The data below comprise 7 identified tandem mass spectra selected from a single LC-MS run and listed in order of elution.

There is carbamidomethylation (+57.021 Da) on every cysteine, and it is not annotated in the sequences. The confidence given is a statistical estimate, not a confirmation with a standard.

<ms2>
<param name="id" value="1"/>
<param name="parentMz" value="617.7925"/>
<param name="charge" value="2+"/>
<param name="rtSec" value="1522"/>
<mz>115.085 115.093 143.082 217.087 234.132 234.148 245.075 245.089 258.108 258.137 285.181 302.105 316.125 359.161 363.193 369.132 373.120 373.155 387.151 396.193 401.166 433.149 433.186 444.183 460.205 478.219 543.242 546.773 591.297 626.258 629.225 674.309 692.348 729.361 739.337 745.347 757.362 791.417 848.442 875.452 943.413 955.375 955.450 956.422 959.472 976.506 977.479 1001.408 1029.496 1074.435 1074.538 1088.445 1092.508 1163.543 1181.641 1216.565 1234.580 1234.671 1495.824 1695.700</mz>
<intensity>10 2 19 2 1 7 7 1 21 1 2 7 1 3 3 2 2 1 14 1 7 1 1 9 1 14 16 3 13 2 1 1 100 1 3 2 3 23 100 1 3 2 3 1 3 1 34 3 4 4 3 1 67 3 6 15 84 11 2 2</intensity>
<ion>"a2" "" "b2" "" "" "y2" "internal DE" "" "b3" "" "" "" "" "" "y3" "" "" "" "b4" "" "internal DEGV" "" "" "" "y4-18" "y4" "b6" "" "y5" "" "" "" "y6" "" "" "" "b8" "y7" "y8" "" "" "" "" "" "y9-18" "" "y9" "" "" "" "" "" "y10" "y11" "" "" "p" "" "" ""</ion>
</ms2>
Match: AADEGVTIDESK [high, 99%]
Cleavages seen: 10 of 11 | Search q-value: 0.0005 | Protein match: Late embryogenesis abundant protein D-19 (P09443)

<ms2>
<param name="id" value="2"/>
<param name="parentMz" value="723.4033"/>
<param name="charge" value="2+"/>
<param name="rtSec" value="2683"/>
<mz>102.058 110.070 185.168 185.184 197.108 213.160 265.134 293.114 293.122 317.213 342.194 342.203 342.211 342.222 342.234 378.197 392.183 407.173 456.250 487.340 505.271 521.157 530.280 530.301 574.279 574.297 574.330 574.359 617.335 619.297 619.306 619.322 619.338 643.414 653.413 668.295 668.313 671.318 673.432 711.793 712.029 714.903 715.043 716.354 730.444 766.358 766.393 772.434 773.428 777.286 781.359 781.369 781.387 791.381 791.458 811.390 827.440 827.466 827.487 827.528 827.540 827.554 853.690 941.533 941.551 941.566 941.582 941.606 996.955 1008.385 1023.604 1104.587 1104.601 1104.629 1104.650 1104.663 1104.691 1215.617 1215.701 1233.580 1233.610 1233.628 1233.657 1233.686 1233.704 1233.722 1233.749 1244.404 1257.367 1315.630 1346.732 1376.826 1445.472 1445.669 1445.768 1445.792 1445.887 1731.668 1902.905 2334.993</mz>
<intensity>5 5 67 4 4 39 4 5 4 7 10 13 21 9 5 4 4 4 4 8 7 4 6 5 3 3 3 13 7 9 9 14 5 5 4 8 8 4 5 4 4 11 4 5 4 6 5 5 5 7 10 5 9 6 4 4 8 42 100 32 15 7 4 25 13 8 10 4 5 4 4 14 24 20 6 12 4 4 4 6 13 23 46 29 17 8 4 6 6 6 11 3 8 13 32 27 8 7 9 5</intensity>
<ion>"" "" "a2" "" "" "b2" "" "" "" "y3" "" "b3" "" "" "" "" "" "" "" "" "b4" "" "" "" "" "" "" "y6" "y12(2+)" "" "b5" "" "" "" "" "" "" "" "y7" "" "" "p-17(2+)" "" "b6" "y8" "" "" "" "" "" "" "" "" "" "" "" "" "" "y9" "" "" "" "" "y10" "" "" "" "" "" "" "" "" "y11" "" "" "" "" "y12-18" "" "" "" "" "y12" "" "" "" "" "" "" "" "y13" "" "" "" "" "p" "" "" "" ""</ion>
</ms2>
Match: VIEYNPGVSAVGIK [high, 99%]
Cleavages seen: 9 of 13 | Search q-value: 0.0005

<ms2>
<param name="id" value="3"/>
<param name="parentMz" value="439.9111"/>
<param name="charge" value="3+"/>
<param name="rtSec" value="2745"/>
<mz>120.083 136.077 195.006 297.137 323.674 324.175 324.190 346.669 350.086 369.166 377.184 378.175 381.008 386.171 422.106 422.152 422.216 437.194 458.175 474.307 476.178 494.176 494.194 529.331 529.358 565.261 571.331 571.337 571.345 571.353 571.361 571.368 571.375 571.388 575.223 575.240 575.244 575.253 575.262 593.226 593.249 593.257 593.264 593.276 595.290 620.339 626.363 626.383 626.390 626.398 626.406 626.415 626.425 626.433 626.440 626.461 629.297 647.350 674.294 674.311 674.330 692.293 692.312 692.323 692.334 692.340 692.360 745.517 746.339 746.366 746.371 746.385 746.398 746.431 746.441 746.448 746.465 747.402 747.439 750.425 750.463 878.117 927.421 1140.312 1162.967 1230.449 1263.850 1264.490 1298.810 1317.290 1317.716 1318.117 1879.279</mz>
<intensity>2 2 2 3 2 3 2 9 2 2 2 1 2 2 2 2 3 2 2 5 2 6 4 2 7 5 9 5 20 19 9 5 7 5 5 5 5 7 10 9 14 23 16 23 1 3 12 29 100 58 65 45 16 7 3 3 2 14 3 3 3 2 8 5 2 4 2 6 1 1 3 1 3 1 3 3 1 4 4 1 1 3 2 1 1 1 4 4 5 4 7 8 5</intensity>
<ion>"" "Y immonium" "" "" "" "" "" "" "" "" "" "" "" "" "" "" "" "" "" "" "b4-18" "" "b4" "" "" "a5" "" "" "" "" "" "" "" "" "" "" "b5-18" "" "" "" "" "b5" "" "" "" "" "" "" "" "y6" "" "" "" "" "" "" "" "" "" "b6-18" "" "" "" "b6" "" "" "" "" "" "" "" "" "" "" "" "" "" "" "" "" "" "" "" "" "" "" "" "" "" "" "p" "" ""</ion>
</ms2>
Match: ESYNVVPGVVVR [fairly high, 85%]
Cleavages seen: 3 of 11 | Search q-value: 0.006

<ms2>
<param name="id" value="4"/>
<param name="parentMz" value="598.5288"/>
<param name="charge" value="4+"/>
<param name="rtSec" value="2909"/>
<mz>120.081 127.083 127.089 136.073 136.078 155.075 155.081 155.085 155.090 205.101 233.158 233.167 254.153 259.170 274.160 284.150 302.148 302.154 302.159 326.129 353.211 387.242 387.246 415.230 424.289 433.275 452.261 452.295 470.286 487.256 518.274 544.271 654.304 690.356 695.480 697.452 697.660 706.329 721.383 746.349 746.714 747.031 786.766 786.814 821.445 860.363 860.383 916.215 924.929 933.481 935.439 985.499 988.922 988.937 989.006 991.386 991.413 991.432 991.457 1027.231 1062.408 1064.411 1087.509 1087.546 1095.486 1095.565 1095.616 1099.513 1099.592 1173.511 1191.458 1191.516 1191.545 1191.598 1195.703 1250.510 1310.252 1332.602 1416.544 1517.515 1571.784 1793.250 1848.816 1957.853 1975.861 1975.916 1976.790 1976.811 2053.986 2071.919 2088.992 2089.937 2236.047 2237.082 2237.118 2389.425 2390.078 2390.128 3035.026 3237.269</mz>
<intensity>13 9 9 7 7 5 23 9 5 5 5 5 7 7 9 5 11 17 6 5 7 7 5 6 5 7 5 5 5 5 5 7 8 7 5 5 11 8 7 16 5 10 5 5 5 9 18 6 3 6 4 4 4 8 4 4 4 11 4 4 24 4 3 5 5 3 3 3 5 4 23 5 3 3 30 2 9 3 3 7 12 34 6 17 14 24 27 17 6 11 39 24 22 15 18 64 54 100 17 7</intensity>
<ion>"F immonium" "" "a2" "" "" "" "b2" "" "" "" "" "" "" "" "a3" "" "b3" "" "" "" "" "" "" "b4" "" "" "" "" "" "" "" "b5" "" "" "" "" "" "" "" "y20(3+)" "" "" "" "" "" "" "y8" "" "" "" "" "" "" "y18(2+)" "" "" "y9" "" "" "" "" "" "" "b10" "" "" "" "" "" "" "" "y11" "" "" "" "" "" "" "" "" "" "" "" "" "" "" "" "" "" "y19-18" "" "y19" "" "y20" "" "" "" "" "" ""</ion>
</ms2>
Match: GPFLEASKEQIEAMSSHEEGSK [fairly high, 90%]
Cleavages seen: 8 of 21 | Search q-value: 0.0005 | Protein match: Vicilin Pis v 3.0101 (LOC107931543, A0ABM2Z6I7)

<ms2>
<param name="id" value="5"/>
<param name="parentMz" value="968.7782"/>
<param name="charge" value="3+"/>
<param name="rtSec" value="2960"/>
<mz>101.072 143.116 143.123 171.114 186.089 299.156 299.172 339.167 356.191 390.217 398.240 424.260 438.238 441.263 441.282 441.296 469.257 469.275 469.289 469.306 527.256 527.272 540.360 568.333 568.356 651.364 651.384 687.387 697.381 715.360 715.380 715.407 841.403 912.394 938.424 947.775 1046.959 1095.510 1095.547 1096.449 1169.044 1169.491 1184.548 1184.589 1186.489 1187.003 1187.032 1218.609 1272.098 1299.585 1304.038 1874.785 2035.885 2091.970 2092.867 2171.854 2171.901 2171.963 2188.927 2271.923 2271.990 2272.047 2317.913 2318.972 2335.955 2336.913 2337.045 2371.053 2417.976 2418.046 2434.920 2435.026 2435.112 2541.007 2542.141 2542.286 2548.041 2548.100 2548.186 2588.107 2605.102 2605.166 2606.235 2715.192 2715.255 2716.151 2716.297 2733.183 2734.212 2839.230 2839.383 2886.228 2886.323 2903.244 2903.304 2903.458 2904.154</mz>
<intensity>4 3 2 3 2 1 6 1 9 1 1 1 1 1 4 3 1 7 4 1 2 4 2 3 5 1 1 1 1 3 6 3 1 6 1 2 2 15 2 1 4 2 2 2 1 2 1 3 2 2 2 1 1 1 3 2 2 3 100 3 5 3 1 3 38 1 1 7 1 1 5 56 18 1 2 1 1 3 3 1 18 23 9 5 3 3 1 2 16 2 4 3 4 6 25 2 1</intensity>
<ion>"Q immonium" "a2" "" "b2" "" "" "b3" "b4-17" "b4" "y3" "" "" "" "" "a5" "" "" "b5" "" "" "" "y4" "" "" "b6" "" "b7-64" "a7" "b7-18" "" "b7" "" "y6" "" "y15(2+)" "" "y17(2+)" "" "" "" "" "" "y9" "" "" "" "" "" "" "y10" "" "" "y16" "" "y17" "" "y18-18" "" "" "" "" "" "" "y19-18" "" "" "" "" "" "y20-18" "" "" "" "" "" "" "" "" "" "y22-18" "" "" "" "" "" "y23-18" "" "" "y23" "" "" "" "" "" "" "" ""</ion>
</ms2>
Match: GIQGIVM(ox)PGCAETFQDSQQWQHQSR [high, 99%]
Cleavages seen: 14 of 24 | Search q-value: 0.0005

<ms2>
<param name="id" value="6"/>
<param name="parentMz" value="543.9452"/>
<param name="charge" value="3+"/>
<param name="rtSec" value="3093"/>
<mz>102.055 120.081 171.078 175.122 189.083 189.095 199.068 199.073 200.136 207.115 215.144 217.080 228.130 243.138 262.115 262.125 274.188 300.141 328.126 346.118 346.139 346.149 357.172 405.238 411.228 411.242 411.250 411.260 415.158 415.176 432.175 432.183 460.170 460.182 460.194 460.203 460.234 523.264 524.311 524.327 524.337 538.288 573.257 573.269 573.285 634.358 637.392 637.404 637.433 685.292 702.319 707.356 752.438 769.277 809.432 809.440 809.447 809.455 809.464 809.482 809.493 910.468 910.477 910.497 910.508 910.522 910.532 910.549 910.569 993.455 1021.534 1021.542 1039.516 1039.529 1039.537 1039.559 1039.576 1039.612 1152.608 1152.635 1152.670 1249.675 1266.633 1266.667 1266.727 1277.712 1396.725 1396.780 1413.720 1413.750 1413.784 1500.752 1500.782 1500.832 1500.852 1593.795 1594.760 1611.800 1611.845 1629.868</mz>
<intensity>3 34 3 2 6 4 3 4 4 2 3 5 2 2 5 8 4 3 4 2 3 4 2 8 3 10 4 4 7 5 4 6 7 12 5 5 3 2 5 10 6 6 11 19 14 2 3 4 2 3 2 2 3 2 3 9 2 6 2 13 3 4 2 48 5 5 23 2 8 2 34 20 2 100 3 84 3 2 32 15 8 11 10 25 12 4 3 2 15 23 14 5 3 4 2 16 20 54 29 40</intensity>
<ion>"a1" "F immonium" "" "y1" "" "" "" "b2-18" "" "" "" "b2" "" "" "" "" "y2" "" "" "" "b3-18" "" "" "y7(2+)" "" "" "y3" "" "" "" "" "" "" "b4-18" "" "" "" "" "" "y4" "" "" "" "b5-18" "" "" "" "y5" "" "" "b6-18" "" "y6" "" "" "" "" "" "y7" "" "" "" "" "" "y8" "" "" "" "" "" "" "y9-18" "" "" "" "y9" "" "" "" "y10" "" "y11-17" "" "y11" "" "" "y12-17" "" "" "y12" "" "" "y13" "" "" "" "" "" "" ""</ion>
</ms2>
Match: ESFNIETGDIIHVR [high, 99%]
Cleavages seen: 13 of 13 | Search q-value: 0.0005 | Protein match: Vicilin Pis v 3.0101 (LOC107930549, A0A1U8LWA0)

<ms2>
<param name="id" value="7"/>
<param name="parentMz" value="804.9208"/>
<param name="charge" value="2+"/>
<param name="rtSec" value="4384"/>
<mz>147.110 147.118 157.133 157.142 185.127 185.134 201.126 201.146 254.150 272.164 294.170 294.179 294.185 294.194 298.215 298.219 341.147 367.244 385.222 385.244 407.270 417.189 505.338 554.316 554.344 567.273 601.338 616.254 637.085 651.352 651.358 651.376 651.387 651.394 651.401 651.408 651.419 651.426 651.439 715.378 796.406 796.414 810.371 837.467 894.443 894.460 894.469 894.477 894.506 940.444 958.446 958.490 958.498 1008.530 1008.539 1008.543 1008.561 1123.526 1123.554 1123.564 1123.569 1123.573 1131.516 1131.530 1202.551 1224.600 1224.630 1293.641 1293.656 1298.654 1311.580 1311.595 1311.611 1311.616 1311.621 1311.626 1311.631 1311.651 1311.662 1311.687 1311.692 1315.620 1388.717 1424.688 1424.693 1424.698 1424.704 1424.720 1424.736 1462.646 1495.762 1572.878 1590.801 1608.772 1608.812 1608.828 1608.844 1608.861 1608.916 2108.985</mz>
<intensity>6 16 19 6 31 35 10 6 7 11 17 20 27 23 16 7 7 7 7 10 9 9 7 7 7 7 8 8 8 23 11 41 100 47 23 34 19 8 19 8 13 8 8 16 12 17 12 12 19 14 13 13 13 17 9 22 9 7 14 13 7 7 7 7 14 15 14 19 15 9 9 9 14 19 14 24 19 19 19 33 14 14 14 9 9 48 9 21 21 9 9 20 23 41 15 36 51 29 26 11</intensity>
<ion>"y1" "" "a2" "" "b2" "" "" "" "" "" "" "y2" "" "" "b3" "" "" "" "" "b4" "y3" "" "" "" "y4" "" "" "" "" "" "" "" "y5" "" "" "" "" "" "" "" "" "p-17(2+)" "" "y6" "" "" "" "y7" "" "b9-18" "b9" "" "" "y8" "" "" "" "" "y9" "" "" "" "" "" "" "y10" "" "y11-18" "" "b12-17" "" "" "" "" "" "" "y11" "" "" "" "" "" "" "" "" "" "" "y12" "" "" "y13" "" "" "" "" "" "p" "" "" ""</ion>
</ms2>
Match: LALSTDNGWPFIFK [high, 99%]
Cleavages seen: 13 of 13 | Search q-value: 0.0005 | Protein match: 21 kDa seed protein (LOC107938173, A0A1U8MIX0)

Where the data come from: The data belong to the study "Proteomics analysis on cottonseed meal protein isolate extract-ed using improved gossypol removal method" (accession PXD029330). Sample source (organism): Gossypium hirsutum. Alkaline protein extraction and acid precipitation, then 0.34 M phosphoric acid in 95% ethanol gossypol removal. Filter-based trypsin digestion. Nano-LC C18, 75 min gradient, TripleTOF 6600 data-dependent acquisition, top 30 precursors. Sample details: material: cottonseed meal protein isolate; treatment: gossypol removal (phosphoric acid in ethanol). Proteins were cut into peptides with trypsin. Instrument: TripleTOF 6600.